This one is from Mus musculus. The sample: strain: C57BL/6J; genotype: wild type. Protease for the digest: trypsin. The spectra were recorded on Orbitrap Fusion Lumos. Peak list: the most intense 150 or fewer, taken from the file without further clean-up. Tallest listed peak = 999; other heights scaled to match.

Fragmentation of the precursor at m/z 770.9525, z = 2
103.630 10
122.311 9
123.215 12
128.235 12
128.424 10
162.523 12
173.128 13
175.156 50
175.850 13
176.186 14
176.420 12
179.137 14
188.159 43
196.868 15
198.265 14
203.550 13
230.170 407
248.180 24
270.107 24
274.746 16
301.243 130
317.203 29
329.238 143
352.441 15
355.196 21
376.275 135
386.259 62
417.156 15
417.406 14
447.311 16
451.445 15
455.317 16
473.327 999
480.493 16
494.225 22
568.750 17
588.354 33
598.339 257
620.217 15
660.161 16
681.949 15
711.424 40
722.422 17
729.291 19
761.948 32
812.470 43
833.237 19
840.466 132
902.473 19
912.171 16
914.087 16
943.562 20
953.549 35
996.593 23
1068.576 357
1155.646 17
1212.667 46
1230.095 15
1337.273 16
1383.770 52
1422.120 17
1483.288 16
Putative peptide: [TMT6plex]-VGPDLELDPK[TMT6plex]
Chance of being right: 99%
Molecular formula: C64[13C]8H119N13[15N]2O21
Calculated monoisotopic mass: 1539.8914 Da
Precursor error: -0.6 ppm
Cleavages seen: 8 of 9
Species: Mus musculus
Neutral mass: 1539.890 Da
Matched peaks: 473.33 y_2, 230.17 whole tag, 1068.58 b_8, 598.34 b_4, 329.24 b_1, 376.28 y_1, 840.47 b_6, 301.24 a_1, 386.26 b_2, 1212.67 y_9, 812.47 y_5-18, 711.42 b_5, 953.55 b_7, 588.35 y_3, 761.95 precursor-18^2+, 270.11 GPD internal, 943.56 y_6, 1155.65 y_8, 455.32 a_3